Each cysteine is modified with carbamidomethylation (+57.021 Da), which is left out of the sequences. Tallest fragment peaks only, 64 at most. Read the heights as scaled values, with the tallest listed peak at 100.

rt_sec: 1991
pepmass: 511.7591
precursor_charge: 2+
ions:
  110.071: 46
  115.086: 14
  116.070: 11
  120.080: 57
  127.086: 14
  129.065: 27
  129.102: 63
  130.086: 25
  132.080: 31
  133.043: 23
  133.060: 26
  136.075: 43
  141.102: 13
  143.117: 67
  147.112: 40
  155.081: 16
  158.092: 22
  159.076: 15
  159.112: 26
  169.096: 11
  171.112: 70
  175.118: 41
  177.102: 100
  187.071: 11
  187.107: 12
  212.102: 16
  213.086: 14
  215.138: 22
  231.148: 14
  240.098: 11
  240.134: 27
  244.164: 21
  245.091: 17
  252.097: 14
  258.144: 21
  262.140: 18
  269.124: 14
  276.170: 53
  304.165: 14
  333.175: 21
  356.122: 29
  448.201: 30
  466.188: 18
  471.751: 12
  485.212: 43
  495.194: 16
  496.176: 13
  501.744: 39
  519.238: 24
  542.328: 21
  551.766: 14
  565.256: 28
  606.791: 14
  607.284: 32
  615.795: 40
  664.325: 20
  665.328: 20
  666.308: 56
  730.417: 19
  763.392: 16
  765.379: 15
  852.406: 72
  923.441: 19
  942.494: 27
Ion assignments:
- y1, 147.112
- y2, 262.140
- y3, 333.175
- y4, 448.201
- y5, 519.238
- y6, 666.308
- y7, 765.379
- y8, 852.406
- y9, 923.441
- b2, 171.112
- b3, 258.144
- y1-H2O, 129.102
- y1-NH3, 130.086
- b3-H2O, 240.134
- a2, 143.117
- imm F, 120.080
ID: VASVFAN[Deamidated]ADK
Probability: 99%
Mods: deamidation on N7 | Chemical formula: C45H71N11O16 | Precursor error: -4.3 ppm | Bonds covered: 9 of 9 | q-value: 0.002 | Precursor neutral mass: 1021.504 Da | Residues the ladder does not order: none

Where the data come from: In terms of species, the sample is from Homo sapiens. Sample conditions: strain: Expi293F; material: purified recombinant PBAF complex bound to acetylated nucleosome; treatment: DSS cross-linking with ADP-BeF3. Digestion was done with trypsin. Measured on Q Exactive (HCD).